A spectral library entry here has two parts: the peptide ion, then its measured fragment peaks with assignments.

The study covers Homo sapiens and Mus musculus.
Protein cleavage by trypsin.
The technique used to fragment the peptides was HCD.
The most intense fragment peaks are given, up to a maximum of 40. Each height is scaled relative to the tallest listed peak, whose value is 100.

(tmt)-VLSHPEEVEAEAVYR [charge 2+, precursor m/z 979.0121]
- 1291.6144=100 "y11+"
- 230.1700=84 "whole tag"
- 329.2386=66 "b1+"
- 529.3542=60 "b3+"
- 442.3229=48 "b2+"
- 301.2437=41 "a1+"
- 666.4138=36 "b4+"
- 638.4199=32 "a4+"
- 508.2881=28 "y4+"
- 708.3681=28 "y6+"
- 175.1187=24 "y1+"
- 1799.8835=22
- 1515.7032=18 "y13+"
- 376.2761=17
- 1428.6711=17 "y12+"
- 1628.7869=17 "y14+"
- 356.1447=15 "int. PEE"
- 625.3356=14 "b9++"
- 1065.5226=14 "y9+"
- 511.2795=13 "b7++"
- 936.4750=13 "y8+"
- 1802.8984=12
- 725.3737=12 "b11++"
- 603.4025=12
- 648.4030=11 "b4-H2O+"
- 511.3457=11 "b3-H2O+"
- 504.3350=10
- 321.1566=10 "y2-NH3+"
- 855.3680=10
- 455.2130=10 "int. PEEV"
- 414.3291=9 "a2+"
- 660.8519=9 "b10++"
- 655.2899=9 "int. PEEVEA"
- 1798.8971=8
- 338.1834=8 "y2+"
- 501.3617=8 "a3+"
- 1449.7462=7 "b11+"
- 377.1696=7
- 560.8147=7 "b8++"
- 837.4089=7 "y7+"
How sure: secure

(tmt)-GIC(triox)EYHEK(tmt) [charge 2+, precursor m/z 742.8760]
- 443.3168=100
- 598.3388=53
- 400.2744=47 "b2+"
- 376.2746=43 "y1+"
- 642.3760=41 "y3+"
- 805.4390=40 "y4+"
- 505.3171=40 "y2+"
- 230.1692=32 "whole tag"
- 372.2797=25 "a2+"
- 287.1907=24 "b1+"
- 934.4800=24 "y5+"
- 680.3101=17 "b4+"
- 469.2957=17
- 551.2680=14 "b3+"
- 701.8883=13
- 570.3510=7
- 916.4688=6 "y5-H2O+"
- 487.3076=5 "y2-H2O+"
- 175.1178=5
- 652.3188=4 "a4+"
- 1330.6420=4
- 1003.5035=4
- 1329.6335=4
- 1085.4657=4 "y6+"
- 292.1385=3
- 1327.6525=3
- 110.0708=3 "imm. H"
- 1328.6174=3
- 418.2201=3
- 259.1954=3 "a1+"
- 710.8853=3
- 1248.6506=2
- 571.2631=2
- 279.1332=2
- 692.8818=2
- 175.1552=2
- 343.2530=2
- 442.3147=2
- 1326.6483=2
- 967.4802=2
How sure: probable